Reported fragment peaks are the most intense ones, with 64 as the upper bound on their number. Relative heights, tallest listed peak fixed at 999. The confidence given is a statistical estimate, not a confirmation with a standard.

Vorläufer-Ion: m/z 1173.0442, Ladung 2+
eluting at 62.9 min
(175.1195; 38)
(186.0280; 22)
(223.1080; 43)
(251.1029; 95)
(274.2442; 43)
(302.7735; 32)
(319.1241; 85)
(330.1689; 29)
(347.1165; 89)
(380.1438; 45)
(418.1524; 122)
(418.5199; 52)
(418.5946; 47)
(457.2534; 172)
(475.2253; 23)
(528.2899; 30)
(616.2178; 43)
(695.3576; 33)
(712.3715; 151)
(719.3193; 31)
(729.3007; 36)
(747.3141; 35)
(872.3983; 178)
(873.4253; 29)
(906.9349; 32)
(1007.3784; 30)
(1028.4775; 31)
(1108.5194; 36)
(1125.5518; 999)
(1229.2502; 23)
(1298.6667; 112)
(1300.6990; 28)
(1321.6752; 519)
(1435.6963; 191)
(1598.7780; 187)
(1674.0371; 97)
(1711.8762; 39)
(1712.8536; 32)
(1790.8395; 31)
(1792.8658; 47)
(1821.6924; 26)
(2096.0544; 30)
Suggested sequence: C[Carbamidomethyl]WASEIYNPVPGVC[Carbamidomethyl]PSAPANR (confidence 0.99)
Formula: C102H153N29O31S2; Precursor mass error: +0.4 ppm; Explained intensity: 78%; Cleavages seen: 13 of 20; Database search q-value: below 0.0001; Order not fixed by the main ion series: C1-W2, S4-E5, P9-V10, G12-V13, P15-S16, P18-N20
Fragment assignments:
175.1195	y1
319.1241	a2
330.1689	SEI internal
347.1165	b2
418.1524	b3
457.2534	y4
528.2899	y5
616.2178	b5-H2O
695.3576	y7-NH3
712.3715	y7
719.3193	a6
729.3007	b6-H2O
747.3141	b6
872.3983	y8
1007.3784	b8-NH3
1028.4775	y10
1108.5194	y11-NH3
1125.5518	y11
1321.6752	y13
1435.6963	y14
1598.7780	y15
1711.8762	y16

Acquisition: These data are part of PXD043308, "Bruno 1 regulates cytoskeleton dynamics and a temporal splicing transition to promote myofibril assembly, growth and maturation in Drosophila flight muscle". In terms of species, the sample is from Drosophila melanogaster. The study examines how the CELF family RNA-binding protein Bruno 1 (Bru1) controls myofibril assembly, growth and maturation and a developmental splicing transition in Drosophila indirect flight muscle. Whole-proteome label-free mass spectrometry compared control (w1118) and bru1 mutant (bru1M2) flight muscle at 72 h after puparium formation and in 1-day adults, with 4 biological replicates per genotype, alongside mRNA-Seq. Recorded for this sample: material: flight muscle. Enzyme: trypsin. The mass spectrometer used was Q Exactive HF, with HCD as the fragmentation method.